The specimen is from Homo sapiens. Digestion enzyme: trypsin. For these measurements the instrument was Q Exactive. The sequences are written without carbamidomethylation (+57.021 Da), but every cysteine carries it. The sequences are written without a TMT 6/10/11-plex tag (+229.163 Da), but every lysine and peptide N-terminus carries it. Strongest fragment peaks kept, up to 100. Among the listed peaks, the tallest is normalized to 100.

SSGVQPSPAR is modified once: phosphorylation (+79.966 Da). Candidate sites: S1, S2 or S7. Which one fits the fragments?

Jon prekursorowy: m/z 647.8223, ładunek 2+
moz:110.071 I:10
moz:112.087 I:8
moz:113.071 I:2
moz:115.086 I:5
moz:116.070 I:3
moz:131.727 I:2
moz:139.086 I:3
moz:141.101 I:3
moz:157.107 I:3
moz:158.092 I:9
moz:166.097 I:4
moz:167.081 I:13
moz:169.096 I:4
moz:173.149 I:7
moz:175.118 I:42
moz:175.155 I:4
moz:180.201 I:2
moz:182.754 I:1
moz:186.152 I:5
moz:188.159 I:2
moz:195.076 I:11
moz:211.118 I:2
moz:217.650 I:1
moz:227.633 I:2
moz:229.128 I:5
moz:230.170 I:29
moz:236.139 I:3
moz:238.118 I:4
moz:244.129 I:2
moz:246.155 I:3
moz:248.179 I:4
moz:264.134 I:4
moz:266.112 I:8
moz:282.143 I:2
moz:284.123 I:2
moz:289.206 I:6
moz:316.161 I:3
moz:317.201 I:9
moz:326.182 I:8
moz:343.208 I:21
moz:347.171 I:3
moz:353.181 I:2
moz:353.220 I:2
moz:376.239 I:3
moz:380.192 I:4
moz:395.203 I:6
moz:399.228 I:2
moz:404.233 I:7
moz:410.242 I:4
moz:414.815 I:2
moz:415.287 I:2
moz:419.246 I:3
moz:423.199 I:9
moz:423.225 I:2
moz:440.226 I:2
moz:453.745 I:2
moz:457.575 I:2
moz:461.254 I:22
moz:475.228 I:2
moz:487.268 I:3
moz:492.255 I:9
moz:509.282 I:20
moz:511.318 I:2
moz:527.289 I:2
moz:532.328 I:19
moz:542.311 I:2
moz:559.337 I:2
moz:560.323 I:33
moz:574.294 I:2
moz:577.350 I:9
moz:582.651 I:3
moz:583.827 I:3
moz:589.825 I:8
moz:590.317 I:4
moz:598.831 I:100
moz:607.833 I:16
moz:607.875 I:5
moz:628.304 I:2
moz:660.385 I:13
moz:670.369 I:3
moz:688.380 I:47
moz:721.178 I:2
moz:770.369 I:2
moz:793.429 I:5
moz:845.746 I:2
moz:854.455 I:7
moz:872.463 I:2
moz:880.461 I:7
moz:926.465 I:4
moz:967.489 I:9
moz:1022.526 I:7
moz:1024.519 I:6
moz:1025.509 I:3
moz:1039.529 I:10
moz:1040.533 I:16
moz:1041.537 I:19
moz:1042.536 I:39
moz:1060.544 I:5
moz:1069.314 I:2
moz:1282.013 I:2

The observation of b3 at 461.254, b4 at 560.323 and b5 at 688.380 is consistent with S7 and inconsistent with S2. The site that agrees with b3 at 461.254, b4 at 560.323 and b5 at 688.380 is S7 and not S1. S7 carries the modification: SSGVQPS(+79.97)PAR.

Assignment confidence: 99%
Assignments: 112.087: imm R-NH3, 141.101: internal PA-CO, 157.107: y1-H2O, 158.092: y1-NH3, 169.096: internal PA, 175.118: y1, 229.128: y2-NH3, 230.170: intact tag, 244.129: internal SGV, 246.155: y2, 289.206: a1, 317.201: b1, 326.182: y3-NH3, 343.208: y3, 376.239: a2, 404.233: b2, 461.254: b3, 509.282: y5-H3PO4, 532.328: a4, 542.311: b4-H2O, 560.323: b4, 598.831: p-H3PO4 2+, 660.385: a5, 670.369: b5-H2O, 688.380: b5, 793.429: y8-H3PO4, 854.455: b7-H3PO4, 880.461: y9-H3PO4